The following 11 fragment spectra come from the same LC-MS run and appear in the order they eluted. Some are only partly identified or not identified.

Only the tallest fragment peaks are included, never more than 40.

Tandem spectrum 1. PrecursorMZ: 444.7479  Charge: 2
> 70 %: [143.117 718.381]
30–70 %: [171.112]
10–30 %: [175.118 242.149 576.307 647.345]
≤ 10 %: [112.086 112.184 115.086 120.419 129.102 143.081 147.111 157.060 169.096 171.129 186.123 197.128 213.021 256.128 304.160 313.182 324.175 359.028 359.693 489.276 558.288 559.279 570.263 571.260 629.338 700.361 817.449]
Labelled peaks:
143.12,a2
718.38,y6
171.11,b2
647.35,y5
576.31,y4
242.15,b3
175.12,y1
115.09,int AA-CO
143.08,int AA
489.28,y3
304.16,y2
817.45,y7
359.69,y6^2
559.28,y4-NH3
629.34,y5-H2O
112.09,imm R-NH3
324.18,y5^2
313.18,b4
Peptide: AVAASK(cam)ER (prob. 0.75) or other (prob. 0.25)

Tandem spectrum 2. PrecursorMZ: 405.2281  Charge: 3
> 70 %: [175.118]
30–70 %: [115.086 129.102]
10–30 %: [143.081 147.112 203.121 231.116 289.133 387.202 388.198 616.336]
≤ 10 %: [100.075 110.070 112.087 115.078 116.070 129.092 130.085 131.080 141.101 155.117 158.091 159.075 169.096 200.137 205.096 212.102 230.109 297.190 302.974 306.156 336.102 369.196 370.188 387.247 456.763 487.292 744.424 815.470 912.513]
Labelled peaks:
115.09,a2
129.10,y1-H2O
147.11,y1
143.08,b2
616.34,y5
912.51,y8
744.42,y6
130.09,y1-NH3
815.47,y7
487.29,y4
456.76,y8^2
112.09,imm R-NH3
230.11,b3
297.19,int PAK
212.10,b3-H2O
Peptide: AASAPAKESPRK selected as M+1 (prob. 0.99)
Theoretical neutral mass: 1211.6622 Da
Cleavages seen: 8 of 11

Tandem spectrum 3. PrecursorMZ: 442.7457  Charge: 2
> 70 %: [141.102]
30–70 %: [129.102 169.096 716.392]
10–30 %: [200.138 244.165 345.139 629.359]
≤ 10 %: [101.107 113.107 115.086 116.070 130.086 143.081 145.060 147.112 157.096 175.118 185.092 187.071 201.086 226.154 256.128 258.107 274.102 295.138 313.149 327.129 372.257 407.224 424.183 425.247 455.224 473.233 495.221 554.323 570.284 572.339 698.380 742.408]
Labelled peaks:
141.10,a2
129.10,y1-H2O
169.10,b2
716.39,y7
244.17,y2
200.14,int AK
345.14,int ASGE
629.36,y6
274.10,int SGE
256.13,b3
226.15,y2-H2O
147.11,y1
201.09,int EA
145.06,int SG
372.26,y3
295.14,b4-H2O
572.34,y5
698.38,y7-H2O
424.18,b5-H2O
258.11,int GEA
313.15,b4
495.22,b6-H2O
187.07,int GE
130.09,y1-NH3
101.11,imm K
554.32,y5-H2O
Peptide: (+26)-AASGEAKPK (prob. 0.60) or other (prob. 0.40)

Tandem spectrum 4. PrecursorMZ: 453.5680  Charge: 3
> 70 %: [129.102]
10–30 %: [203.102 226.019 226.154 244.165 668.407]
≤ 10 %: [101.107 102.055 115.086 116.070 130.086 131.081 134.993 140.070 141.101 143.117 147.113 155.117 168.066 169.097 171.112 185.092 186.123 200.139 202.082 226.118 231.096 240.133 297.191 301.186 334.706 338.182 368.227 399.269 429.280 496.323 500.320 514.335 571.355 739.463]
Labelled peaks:
129.10,y1-H2O
226.15,y2-H2O
668.41,y6
203.10,a2
244.17,y2
240.13,int APA
231.10,b2
571.36,y5
147.11,y1
500.32,y4
130.09,y1-NH3
429.28,y3
101.11,imm K
334.71,y6^2
102.06,imm E
Peptide: TENSTSAPAAK(cam)PK (prob. 0.75) or other (prob. 0.25)

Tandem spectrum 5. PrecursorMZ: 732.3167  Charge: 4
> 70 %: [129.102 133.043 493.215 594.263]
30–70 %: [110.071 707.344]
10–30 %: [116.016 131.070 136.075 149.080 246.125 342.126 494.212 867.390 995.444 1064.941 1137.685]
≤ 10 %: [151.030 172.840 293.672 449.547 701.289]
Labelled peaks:
594.26,y5
133.04,imm C(cam)
493.22,y4
110.07,imm H
707.34,y6
995.44,y9
1064.94,y19^2
867.39,y7
Peptide: KC(cam)LC(cam)VHGTC(cam)NN(deam)RIDSDGAC(cam)LTGTC(cam)R (prob. 0.50) or KC(cam)LC(cam)VHGTC(cam)N(deam)NRIDSDGAC(cam)LTGTC(cam)R (prob. 0.40)

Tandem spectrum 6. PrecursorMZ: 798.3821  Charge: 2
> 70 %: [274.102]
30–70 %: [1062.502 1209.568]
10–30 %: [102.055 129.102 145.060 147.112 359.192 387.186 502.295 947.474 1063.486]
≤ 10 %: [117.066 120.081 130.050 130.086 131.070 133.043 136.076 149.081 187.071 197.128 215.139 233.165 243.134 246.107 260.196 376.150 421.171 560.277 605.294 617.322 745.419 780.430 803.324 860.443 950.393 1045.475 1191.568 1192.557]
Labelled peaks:
274.10,b3
1062.50,y9
1209.57,y10
145.06,b2
947.47,y8
387.19,b4
102.06,imm E
147.11,y1
359.19,a4
129.10,y1-H2O
502.30,y4
120.08,imm F
745.42,y6
130.09,y1-NH3
1045.48,y9-NH3
260.20,y2
617.32,y5
243.13,int EI
246.11,a3
860.44,y7
215.14,int EI-CO
605.29,y10^2
117.07,a2
187.07,int GE
1191.57,y10-H2O
Peptide: SGEIFN(deam)SDKDNQIK (prob. 0.99)
Theoretical neutral mass: 1594.7475 Da
Mass error: +1.4 ppm
Cleavages seen: 11 of 13

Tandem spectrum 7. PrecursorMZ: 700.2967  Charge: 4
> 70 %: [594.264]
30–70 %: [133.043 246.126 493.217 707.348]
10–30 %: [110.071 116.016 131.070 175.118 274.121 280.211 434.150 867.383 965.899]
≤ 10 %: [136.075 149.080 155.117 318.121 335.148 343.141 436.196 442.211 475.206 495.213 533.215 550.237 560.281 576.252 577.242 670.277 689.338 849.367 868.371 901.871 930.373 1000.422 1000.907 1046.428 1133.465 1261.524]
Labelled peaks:
594.26,y5
133.04,a1
493.22,y4
246.13,a2
707.35,y6
434.15,b3
274.12,b2
867.38,y7
110.07,imm H
965.90,b17^2
175.12,y1
930.37,b16^2
670.28,b5
436.20,y3
318.12,y2-NH3
689.34,y6-H2O
576.25,y5-H2O
577.24,y5-NH3
849.37,y7-H2O
335.15,y2
901.87,b15^2
475.21,y4-H2O
533.22,b4
Peptide: C(cam)LC(cam)VHGTC(cam)NNRIDSDGAC(cam)LTGTC(cam)R selected as M+1 (prob. 0.98)
Theoretical neutral mass: 2796.1619 Da
Cleavages seen: 13 of 23

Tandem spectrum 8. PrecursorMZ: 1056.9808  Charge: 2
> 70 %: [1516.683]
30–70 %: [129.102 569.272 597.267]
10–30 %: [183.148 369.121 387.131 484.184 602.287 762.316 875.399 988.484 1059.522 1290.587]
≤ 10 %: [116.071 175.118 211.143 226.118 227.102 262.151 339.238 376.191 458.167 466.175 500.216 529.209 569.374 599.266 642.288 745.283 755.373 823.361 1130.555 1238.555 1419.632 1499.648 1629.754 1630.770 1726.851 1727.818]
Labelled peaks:
1516.68,y13
597.27,b5
569.27,a5
602.29,y5
484.18,b4
762.32,y6
183.15,int PI-CO
875.40,y7
387.13,b3
369.12,b3-H2O
988.48,y8
1290.59,y11
1059.52,y9
1130.56,y10
376.19,y3
642.29,int PEC(cam)AAL
211.14,int PI
500.22,int IPEC(cam)
339.24,int KPI
1419.63,y12
823.36,b7
175.12,y1
227.10,int PE
262.15,y2
1238.56,b11
1499.65,y13-NH3
1630.77,y14 isotope
745.28,y6-NH3
466.18,b4-H2O
1629.75,y14
458.17,int PEC(cam)A
Peptide: C(pyrocam)DKPIPEC(cam)AALLC(cam)PENSR (prob. 0.70) or other (prob. 0.30)

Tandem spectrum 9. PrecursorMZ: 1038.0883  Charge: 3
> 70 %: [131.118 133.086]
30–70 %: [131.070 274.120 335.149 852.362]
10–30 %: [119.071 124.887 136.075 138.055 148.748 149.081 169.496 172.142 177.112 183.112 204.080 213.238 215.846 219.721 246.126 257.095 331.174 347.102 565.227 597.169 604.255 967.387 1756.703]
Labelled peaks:
335.15,y2
274.12,b2
852.36,y7
604.26,y5
246.13,a2
347.10,int C(cam)AD
967.39,y8
136.08,imm Y
Peptide: LC(cam)ADDEC(cam)SMLMYRGEALEDFTGPDC(cam)R selected as M+1 (prob. 0.60) or other (prob. 0.40)

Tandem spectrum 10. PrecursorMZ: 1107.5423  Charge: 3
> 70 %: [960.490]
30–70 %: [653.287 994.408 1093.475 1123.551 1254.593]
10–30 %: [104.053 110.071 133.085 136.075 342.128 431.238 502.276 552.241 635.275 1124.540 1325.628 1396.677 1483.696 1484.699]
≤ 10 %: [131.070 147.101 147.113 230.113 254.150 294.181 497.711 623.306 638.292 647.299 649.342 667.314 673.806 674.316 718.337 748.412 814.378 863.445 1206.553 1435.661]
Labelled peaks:
960.49,y8
1123.55,y9
1254.59,y10
342.13,int PED
136.08,imm Y
1325.63,y11
1484.70,y13 isotope
1483.70,y13
431.24,y3
110.07,imm H
104.05,imm M
502.28,y4
1396.68,y12
748.41,y6
1435.66,b26-NH3^2
147.11,y1
667.31,int PDVFAH
649.34,y5
863.45,y7
294.18,y2
230.11,int SAA
Peptide: ELVDRH(ox)GEEVTPEDVLSAAMYPDVFAHFK selected as M+3 (prob. 0.45) or ELVDRHGEEVTP(ox)EDVLSAAMYPDVFAHFK selected as M+3 (prob. 0.40)
The doubt is over which residue is modified.

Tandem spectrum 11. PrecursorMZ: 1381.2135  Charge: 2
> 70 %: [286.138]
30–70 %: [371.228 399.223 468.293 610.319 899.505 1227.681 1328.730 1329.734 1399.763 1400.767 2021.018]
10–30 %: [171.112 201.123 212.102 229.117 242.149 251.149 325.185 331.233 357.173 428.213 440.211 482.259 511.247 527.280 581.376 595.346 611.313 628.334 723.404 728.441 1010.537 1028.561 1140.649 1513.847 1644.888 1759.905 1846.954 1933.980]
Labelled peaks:
286.14,b3
1400.77,y13 isotope
1399.76,y13
468.29,y4
1329.73,y12 isotope
610.32,b6-H2O
899.51,y8
1328.73,y12
1227.68,y11
399.22,b4
371.23,a4
242.15,int LQ
527.28,b5
628.33,b6
331.23,y3
728.44,y6
201.12,y2-NH3
581.38,y5
1010.54,y9-NH3
229.12,int DL
171.11,b2
357.17,int DLQ
251.15,int LH
428.21,int ADLQ
723.40,b7-H2O
1140.65,y10
Peptide: VADLQTLSSSDMLATSLQGNFLHLAK selected as M+1 (prob. 0.75) or VADLQTLSSSDMLATSLQ(deam)GNFLHLAK (prob. 0.25)
The extra dalton could be deamidation or an isotope peak.

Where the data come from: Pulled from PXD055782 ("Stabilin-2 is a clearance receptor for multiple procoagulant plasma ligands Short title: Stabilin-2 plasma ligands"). In terms of species, the sample is from Homo sapiens. Conditions of this sample: material: cultured cells incubated with human plasma; treatment: human plasma and biotin (TurboID proximity labeling); extract: streptavidin pull-down of biotinylated proteins. The proteins had been digested by trypsin. The spectra come from Q Exactive, and fragmentation was by HCD.